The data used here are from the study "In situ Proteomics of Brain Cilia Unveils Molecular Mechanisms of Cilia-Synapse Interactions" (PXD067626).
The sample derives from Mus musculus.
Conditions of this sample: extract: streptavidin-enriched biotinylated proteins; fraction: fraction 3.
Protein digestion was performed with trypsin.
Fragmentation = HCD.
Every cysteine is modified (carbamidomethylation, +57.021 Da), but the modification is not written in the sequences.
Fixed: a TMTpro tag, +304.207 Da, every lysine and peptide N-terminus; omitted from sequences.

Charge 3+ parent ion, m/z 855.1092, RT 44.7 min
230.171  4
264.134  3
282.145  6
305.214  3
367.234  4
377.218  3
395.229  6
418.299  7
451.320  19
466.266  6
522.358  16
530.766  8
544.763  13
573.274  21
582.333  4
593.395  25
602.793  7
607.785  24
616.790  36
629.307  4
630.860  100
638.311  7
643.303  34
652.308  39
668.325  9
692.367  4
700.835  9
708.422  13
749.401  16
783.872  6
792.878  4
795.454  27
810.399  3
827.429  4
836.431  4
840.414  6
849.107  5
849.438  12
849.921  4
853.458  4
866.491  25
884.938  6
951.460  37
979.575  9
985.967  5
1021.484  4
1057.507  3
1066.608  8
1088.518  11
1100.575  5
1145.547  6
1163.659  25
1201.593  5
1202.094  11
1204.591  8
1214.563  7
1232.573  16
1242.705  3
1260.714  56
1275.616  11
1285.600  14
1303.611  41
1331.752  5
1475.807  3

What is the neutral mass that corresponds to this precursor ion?
Using (m/z − 1.00728) × 3, the mass is 2562.306 Da.

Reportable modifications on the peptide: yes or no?
Yes. On the peptide: deamidation on N6.

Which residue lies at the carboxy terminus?
K = lysine.

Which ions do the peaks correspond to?
451.320 y1 +K
522.358 y2 +A
593.395 y3 +A
708.422 y4 +D
795.454 y5 +S
866.491 y6 +A
979.575 y7 +L
1066.608 y8 +S
1163.659 y9 +P
582.333 y9²⁺
1260.714 y10 +P
630.860 y10²⁺
1331.752 y11 +A
1475.807 y13 +GS
418.299 b1 +I
749.401 b4 +SED
836.431 b5 +S
951.460 b6 +N(+0.98)
1088.518 b7 +H
544.763 b7²⁺
1145.547 b8 +G
573.274 b8²⁺
1232.573 b9 +S
616.790 b9²⁺
1303.611 b10 +A
652.308 b10²⁺
700.835 b11²⁺ +P
792.878 b13²⁺ +PS
884.938 b15²⁺ +LA
985.967 b17²⁺ +SD
1021.484 b18²⁺ +A
1242.705 y10-H2O
1214.563 b9-H2O
607.785 b9-H2O²⁺
1285.600 b10-H2O
643.303 b10-H2O²⁺
783.872 b13-H2O²⁺
840.414 b14-H2O²⁺
1275.616 a10
849.107 precursor-H2O³⁺
849.438 precursor-NH3³⁺
264.134 PPS-H2O internal
282.145 PPS internal
395.229 PPSL internal
466.266 PPSLA internal
305.214 intact tag

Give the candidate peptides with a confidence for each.
ISEDSN(+0.98)HGSAPPSLASDAAK [0.99]

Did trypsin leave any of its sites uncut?
The peptide contains none.

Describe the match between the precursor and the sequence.
theoretical_mz=855.1092; error=0.0 ppm.